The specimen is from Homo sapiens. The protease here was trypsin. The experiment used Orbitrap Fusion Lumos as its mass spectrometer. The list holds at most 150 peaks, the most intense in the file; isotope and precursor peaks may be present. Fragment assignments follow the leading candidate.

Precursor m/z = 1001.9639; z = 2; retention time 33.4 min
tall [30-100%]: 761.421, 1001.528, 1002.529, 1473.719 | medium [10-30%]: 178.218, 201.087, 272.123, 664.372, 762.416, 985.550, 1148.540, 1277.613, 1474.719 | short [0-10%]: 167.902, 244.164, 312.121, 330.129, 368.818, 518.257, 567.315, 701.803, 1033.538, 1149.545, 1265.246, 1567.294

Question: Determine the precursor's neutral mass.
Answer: Take the m/z, subtract 1.00728, multiply what remains by 2, and you get 2001.913 Da.

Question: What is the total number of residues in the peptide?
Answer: Number of residues: 19.

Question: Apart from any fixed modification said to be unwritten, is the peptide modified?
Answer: Nope.

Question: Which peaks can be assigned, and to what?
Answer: 244.164 y2 +PK, 567.315 y5 +PPE, 664.372 y6 +P, 761.421 y7 +P, 1033.538 y10 +GSQ, 1148.540 y11 +D, 1277.613 y12 +E, 1473.719 y14 +PV, 330.129 b3 +EEA, 312.121 b3-H2O, 201.087 EA internal, 272.123 AEA internal, 1149.545 y11 isotope, 1474.719 y14 isotope

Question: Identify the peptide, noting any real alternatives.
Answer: EEAEAPVEDGSQPPPPEPK, near certain, 99%

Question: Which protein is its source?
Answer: Hypoxia up-regulated protein 1 (HYOU1, Q9Y4L1), residues 624 to 642.

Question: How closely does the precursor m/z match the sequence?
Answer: Error -1.7 ppm vs. calculated m/z 1001.9656.

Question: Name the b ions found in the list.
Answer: b3.

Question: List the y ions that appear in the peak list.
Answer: y2, y5, y6, y7, y10, y11, y12 and y14.